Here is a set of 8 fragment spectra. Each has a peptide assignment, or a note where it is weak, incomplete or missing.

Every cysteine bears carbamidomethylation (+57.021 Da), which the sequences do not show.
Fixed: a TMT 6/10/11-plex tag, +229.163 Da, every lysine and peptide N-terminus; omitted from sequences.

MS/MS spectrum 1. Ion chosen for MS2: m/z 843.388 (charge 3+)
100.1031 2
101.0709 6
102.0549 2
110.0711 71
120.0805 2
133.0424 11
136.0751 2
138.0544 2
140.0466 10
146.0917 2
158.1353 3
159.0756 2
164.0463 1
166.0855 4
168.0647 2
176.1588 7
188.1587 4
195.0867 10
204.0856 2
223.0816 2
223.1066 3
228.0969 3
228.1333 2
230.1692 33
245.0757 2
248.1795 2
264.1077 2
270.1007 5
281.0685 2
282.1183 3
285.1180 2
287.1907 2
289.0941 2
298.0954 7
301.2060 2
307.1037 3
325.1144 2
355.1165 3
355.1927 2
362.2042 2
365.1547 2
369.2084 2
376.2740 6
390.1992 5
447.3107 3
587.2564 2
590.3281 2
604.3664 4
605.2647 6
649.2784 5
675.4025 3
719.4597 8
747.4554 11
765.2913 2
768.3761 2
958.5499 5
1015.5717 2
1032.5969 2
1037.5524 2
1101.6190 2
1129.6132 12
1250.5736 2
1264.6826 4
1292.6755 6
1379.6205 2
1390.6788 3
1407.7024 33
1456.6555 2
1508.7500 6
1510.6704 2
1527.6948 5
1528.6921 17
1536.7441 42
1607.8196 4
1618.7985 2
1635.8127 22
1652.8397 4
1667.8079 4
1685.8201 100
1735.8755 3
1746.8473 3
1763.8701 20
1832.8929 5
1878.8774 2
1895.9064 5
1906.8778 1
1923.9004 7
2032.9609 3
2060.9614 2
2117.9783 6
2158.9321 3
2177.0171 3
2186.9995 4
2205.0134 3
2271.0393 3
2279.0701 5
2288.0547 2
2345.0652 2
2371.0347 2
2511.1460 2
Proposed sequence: CKPNGNYDEVQCHGSTGF, probability 90%
Ions assigned: [(101.0709, "immonium Q"), (102.0549, "immonium E"), (110.0711, "immonium H"), (120.0805, "immonium F"), (133.0424, "immonium C(cam)"), (136.0751, "immonium Y"), (159.0756, "internal TG"), (166.0855, "y1"), (195.0867, "internal HG"), (223.1066, "y2"), (228.1333, "internal VQ"), (230.1692, "cleaved tag"), (245.0757, "internal DE"), (264.1077, "internal HGS-H2O"), (270.1007, "internal CH-CO"), (282.1183, "internal HGS"), (289.0941, "internal QC"), (298.0954, "internal CH"), (355.1165, "internal CHG"), (362.2042, "a1"), (390.1992, "b1"), (587.2564, "y6-H2O"), (605.2647, "y6"), (719.4597, "a2"), (747.4554, "b2"), (765.2913, "y7"), (958.5499, "b4"), (1015.5717, "b5"), (1101.6190, "a6"), (1129.6132, "b6"), (1264.6826, "a7"), (1292.6755, "b7"), (1390.6788, "b8-NH3"), (1407.7024, "b8"), (1508.7500, "a9"), (1536.7441, "b9"), (1607.8196, "a10"), (1618.7985, "b10-NH3"), (1635.8127, "b10"), (1735.8755, "a11"), (1746.8473, "b11-NH3"), (1763.8701, "b11"), (1895.9064, "a12"), (1906.8778, "b12-NH3"), (1923.9004, "b12"), (2032.9609, "a13"), (2060.9614, "b13"), (2117.9783, "b14"), (2177.0171, "a15"), (2186.9995, "b15-H2O"), (2205.0134, "b15"), (2288.0547, "b16-H2O"), (2345.0652, "b17-H2O")]

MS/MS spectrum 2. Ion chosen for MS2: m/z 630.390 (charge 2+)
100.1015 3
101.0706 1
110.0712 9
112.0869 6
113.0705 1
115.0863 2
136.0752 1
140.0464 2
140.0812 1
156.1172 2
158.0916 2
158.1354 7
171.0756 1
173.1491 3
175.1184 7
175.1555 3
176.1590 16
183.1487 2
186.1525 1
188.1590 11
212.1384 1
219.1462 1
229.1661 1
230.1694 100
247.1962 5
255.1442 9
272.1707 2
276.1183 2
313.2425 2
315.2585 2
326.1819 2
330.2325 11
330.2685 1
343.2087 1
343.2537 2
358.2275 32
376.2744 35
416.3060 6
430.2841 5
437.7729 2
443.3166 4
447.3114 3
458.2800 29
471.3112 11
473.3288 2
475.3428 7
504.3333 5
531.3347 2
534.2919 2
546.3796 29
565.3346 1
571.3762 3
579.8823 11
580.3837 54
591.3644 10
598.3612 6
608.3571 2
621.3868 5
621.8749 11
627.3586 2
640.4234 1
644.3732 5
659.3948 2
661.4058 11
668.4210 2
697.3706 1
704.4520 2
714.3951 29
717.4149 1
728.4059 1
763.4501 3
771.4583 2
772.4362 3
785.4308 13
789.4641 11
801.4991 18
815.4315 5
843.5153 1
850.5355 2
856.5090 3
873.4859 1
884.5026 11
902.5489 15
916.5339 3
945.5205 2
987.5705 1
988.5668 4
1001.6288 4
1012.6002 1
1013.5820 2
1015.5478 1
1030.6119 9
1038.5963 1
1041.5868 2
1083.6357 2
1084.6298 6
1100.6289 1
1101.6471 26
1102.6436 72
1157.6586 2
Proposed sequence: IDPLTNK selected as M+1, probability 65%
Ions assigned: [(230.1694, "cleaved tag"), (315.2585, "a1"), (343.2537, "b1"), (376.2744, "y1"), (430.2841, "a2"), (458.2800, "b2"), (591.3644, "y3"), (640.4234, "a4"), (668.4210, "b4"), (704.4520, "y4"), (801.4991, "y5"), (916.5339, "y6")]

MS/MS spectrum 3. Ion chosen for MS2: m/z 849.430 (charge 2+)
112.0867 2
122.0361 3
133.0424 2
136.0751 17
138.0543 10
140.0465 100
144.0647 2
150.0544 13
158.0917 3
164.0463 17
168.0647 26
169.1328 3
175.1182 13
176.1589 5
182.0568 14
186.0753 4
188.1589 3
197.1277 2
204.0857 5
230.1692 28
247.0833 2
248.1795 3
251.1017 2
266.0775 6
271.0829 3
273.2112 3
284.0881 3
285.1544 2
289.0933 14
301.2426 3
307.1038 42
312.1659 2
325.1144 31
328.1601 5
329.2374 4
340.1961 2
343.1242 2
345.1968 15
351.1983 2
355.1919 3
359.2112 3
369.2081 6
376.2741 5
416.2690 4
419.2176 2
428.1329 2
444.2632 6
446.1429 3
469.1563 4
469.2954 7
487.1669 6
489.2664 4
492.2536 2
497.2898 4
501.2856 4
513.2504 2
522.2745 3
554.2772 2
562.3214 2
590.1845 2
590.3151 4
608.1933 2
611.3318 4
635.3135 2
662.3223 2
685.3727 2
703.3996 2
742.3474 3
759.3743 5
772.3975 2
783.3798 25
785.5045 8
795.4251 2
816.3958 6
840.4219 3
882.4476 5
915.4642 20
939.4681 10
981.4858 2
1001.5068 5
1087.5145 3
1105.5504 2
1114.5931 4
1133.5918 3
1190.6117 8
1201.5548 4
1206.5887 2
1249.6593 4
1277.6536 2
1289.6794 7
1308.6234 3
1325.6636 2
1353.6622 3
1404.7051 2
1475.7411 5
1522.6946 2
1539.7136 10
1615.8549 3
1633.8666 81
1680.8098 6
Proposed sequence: DVGPSSTQLYM[Oxidation]VR, probability 65%
Ions assigned: [(112.0867, "immonium R-NH3"), (136.0751, "immonium Y"), (158.0917, "y1-NH3"), (175.1182, "y1"), (230.1692, "cleaved tag"), (345.1968, "b1"), (416.2690, "a2"), (444.2632, "b2"), (501.2856, "b3"), (685.3727, "b5"), (772.3975, "b6"), (840.4219, "parent-H2O++"), (1001.5068, "b8"), (1114.5931, "b9"), (1133.5918, "y10-CH4SO"), (1190.6117, "y11-CH4SO"), (1249.6593, "a10"), (1277.6536, "b10"), (1289.6794, "y12-CH4SO"), (1353.6622, "y12")]

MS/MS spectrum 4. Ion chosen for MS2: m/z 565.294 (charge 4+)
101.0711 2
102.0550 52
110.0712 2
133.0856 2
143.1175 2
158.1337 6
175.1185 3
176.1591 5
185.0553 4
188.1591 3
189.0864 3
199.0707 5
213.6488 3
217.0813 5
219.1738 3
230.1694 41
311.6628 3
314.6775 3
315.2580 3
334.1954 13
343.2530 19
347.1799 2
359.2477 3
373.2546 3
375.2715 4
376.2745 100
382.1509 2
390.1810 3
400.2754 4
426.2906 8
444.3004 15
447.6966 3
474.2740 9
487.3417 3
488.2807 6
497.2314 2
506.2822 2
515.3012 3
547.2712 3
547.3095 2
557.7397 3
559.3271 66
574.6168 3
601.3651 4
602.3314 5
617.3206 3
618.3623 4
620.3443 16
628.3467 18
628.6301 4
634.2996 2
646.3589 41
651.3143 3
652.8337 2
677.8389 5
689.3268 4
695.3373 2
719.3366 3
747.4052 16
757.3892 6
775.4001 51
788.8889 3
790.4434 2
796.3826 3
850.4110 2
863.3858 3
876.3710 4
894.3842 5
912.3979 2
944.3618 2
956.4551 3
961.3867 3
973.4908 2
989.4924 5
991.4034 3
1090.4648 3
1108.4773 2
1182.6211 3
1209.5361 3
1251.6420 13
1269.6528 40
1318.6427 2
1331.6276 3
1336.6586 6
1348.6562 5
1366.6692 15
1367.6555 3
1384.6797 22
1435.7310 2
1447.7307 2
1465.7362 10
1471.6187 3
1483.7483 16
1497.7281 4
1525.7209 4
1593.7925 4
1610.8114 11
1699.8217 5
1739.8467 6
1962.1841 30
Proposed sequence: unassigned

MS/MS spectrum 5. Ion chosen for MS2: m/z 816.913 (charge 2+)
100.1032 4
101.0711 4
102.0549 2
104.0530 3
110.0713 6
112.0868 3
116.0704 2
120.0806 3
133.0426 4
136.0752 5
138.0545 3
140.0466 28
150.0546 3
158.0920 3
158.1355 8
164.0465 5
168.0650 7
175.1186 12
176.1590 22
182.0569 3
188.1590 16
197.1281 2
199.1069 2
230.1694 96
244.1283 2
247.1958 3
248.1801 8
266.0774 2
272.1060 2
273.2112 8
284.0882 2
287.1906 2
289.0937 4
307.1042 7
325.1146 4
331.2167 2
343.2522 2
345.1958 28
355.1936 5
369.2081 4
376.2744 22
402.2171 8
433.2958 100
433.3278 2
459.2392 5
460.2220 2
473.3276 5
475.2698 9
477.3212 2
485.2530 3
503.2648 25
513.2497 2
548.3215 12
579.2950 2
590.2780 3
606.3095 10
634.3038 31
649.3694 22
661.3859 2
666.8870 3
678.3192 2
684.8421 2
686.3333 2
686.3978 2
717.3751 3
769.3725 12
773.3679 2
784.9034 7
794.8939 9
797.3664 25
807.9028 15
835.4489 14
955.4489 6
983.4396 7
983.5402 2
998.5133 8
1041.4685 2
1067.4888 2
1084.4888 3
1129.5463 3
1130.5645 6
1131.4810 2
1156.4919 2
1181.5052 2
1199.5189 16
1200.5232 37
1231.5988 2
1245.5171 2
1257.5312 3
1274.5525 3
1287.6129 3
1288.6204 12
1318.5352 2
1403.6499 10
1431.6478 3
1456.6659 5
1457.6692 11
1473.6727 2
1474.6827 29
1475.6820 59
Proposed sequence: DGTMYWTDGK selected as M+1, probability 99%
Ions assigned: [(104.0530, "immonium M"), (136.0752, "immonium Y"), (230.1694, "cleaved tag"), (345.1958, "b1"), (376.2744, "y1"), (402.2171, "b2"), (433.2958, "y2"), (475.2698, "a3"), (485.2530, "b3-H2O"), (503.2648, "b3"), (548.3215, "y3"), (606.3095, "a4"), (634.3038, "b4"), (649.3694, "y4"), (769.3725, "a5"), (797.3664, "b5"), (835.4489, "y5"), (955.4489, "a6"), (983.4396, "b6"), (998.5133, "y6"), (1084.4888, "b7"), (1129.5463, "y7"), (1181.5052, "b8-H2O"), (1199.5189, "b8"), (1200.5232, "b8 M+1"), (1287.6129, "y9"), (1288.6204, "y9 M+1")]

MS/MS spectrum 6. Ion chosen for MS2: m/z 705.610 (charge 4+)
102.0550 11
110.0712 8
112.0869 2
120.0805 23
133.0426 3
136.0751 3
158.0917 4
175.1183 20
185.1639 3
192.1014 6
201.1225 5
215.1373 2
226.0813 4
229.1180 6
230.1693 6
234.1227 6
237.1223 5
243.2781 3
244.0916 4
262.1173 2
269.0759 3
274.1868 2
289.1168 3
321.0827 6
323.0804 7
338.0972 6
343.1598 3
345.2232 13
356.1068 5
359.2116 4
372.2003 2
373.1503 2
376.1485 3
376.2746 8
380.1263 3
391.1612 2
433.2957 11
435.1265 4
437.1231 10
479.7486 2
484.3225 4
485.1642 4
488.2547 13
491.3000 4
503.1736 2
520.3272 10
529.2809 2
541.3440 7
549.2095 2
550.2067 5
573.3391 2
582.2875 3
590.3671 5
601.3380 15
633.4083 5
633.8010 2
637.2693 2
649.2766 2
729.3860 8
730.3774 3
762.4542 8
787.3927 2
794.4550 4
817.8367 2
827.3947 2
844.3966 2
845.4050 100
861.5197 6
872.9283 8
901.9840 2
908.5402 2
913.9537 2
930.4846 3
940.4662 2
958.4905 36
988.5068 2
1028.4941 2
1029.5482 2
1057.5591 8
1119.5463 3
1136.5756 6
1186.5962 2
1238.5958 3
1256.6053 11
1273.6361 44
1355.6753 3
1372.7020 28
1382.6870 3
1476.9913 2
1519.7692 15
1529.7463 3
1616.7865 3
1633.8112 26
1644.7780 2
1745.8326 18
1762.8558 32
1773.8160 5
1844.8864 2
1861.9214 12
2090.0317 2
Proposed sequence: EELEDIVENFVHN[Ammonia-loss]GPRPASEGIR, probability 70%
Ions assigned: [(102.0550, "immonium E"), (110.0712, "immonium H"), (112.0869, "immonium R-NH3"), (120.0805, "immonium F"), (158.0917, "y1-NH3"), (175.1183, "y1"), (201.1225, "internal DI-CO"), (226.0813, "internal EN-H2O"), (229.1180, "internal DI"), (230.1693, "cleaved tag"), (234.1227, "internal NF-CO"), (244.0916, "internal EN"), (262.1173, "internal NF"), (343.1598, "internal VEN"), (345.2232, "y3"), (359.2116, "b1"), (373.1503, "internal ENF-H2O"), (391.1612, "internal ENF"), (488.2547, "b2"), (573.3391, "a3"), (601.3380, "b3"), (729.3860, "y7"), (730.3774, "b4"), (827.3947, "b5-H2O"), (845.4050, "b5"), (872.9283, "y16-H2O++"), (958.4905, "b6"), (1057.5591, "b7"), (1119.5463, "y11-NH3"), (1136.5756, "y11"), (1186.5962, "b8"), (1256.6053, "y12-NH3"), (1273.6361, "y12"), (1355.6753, "y13-NH3"), (1372.7020, "y13"), (1519.7692, "y14"), (1529.7463, "b11-NH3"), (1616.7865, "y15-NH3"), (1633.8112, "y15"), (1745.8326, "y16-NH3"), (1762.8558, "y16"), (1844.8864, "y17-NH3"), (1861.9214, "y17"), (2090.0317, "y19")]

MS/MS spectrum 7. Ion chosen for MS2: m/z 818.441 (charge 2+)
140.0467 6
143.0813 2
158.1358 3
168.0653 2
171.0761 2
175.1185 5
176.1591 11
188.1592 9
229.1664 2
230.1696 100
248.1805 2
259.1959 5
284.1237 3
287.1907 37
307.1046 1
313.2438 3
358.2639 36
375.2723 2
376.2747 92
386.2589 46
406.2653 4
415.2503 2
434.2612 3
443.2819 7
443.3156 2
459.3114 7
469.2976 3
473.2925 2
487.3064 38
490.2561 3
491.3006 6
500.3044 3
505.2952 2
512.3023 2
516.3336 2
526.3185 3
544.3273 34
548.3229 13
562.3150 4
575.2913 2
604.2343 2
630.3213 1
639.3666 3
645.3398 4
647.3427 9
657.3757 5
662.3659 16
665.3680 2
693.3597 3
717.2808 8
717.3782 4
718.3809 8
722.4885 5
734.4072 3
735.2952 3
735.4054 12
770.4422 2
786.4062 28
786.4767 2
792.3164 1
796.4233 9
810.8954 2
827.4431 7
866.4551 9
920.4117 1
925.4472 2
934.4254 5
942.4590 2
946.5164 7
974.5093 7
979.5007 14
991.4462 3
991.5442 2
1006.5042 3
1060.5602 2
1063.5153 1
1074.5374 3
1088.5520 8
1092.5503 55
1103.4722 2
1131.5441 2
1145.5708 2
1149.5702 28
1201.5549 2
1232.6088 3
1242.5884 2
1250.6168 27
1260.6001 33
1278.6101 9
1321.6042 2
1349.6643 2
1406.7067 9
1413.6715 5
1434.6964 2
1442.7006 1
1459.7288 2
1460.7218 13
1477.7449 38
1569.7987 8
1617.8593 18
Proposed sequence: GVTGP[Oxidation]P[Oxidation]GFNGDK, probability 90%
Ions assigned: [(143.0813, "internal GP[Oxidation]-CO"), (171.0761, "internal GP[Oxidation]"), (230.1696, "cleaved tag"), (259.1959, "a1"), (284.1237, "internal GP[Oxidation]P[Oxidation]"), (287.1907, "b1"), (358.2639, "a2"), (376.2747, "y1"), (386.2589, "b2"), (459.3114, "a3"), (469.2976, "b3-H2O"), (473.2925, "y2-H2O"), (487.3064, "b3"), (490.2561, "y7++"), (491.3006, "y2"), (516.3336, "a4"), (526.3185, "b4-H2O"), (544.3273, "b4"), (548.3229, "y3"), (575.2913, "y9++"), (604.2343, "internal P[Oxidation]GFNGD"), (639.3666, "b5-H2O"), (645.3398, "y4-NH3"), (657.3757, "b5"), (662.3659, "y4"), (827.4431, "b7"), (866.4551, "y6"), (946.5164, "a8"), (974.5093, "b8"), (979.5007, "y7"), (1060.5602, "a9"), (1074.5374, "y8-H2O"), (1088.5520, "b9"), (1092.5503, "y8"), (1145.5708, "b10"), (1149.5702, "y9"), (1232.6088, "y10-H2O"), (1242.5884, "b11-H2O"), (1250.6168, "y10"), (1260.6001, "b11")]

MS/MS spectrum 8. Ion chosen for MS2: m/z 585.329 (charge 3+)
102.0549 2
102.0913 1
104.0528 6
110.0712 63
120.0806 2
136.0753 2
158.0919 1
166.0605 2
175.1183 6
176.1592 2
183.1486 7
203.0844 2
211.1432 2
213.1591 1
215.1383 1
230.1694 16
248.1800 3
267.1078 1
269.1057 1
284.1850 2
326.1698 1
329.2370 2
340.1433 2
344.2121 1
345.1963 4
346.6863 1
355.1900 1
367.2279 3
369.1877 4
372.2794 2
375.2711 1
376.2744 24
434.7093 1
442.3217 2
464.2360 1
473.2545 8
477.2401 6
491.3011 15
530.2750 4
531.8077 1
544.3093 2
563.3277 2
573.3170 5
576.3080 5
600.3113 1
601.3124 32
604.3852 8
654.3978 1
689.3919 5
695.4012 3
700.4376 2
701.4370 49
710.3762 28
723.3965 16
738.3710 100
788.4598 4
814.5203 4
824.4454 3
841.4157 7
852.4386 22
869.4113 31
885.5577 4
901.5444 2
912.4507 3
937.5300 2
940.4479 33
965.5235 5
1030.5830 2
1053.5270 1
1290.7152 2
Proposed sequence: DQGAHMALPLDK, probability 99%
Ions assigned: [(104.0528, "immonium M"), (110.0712, "immonium H"), (183.1486, "internal LP-CO"), (203.0844, "internal MA"), (211.1432, "internal LP"), (230.1694, "cleaved tag"), (269.1057, "internal HM"), (326.1698, "internal PLD"), (340.1433, "internal AHM"), (345.1963, "b1"), (376.2744, "y1"), (473.2545, "b2"), (491.3011, "y2"), (530.2750, "b3"), (573.3170, "a4"), (601.3124, "b4"), (604.3852, "y3"), (701.4370, "y4"), (710.3762, "a5"), (738.3710, "b5"), (814.5203, "y5"), (841.4157, "a6"), (869.4113, "b6"), (885.5577, "y6"), (912.4507, "a7"), (940.4479, "b7"), (1053.5270, "b8")]

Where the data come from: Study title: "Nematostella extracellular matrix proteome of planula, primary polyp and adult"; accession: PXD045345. The biological source of the sample is Nematostella vectensis. The proteins had been digested by trypsin. Data acquired on Q Exactive.